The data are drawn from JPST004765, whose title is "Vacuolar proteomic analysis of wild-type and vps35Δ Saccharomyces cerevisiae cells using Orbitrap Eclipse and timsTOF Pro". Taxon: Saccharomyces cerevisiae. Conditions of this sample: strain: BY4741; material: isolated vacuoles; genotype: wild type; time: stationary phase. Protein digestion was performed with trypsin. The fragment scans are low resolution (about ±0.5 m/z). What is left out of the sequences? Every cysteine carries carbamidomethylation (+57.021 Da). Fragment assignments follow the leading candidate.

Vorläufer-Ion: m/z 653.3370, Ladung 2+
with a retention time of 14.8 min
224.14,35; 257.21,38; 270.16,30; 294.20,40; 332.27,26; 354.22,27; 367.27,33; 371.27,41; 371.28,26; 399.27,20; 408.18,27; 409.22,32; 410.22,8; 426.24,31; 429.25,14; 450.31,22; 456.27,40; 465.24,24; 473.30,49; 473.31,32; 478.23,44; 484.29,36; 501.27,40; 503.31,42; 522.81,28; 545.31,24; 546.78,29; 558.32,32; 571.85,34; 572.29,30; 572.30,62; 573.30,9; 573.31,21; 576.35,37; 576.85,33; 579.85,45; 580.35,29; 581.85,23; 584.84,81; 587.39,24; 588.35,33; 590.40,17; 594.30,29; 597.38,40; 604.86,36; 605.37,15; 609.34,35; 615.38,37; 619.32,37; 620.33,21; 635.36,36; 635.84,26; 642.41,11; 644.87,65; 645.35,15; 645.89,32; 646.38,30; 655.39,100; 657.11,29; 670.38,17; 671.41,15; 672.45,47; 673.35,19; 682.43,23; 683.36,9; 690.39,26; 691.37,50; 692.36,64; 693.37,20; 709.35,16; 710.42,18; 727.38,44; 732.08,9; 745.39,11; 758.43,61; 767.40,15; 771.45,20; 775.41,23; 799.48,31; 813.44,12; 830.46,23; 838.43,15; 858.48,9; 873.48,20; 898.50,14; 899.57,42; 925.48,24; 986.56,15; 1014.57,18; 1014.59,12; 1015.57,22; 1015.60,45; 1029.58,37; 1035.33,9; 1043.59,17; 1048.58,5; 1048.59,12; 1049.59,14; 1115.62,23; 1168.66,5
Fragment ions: 354.22 [b_3-NH3] | 371.27 [b_3] | 450.31 [y_5 or b_4-H2O] | 587.39 [a_5] | 594.30 [y_7] | 597.38 [b_5-H2O] | 615.38 [b_5] | 691.37 [y_8] | 799.48 [b_7] | 838.43 [y_9] | 925.48 [b_9-H2O] | 1014.57 [b_10] | 1048.59 [y_11] | 1115.62 [b_11] | 1168.66 [b_12-H2O]
Peptide call: EKLPFPSGSATAT
Probability correct: 99%
Modifications: none
Calculated monoisotopic mass: 1304.6612 Da
Error: -1.4 ppm
Bond coverage: 8 of 12
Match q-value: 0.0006
Source protein: Putative oligopeptide transporter YGL114W (YGL114W, P53134)
Taxon: Saccharomyces cerevisiae
Measured neutral mass: 1304.659 Da
Peptide ends: one end was not made by the enzyme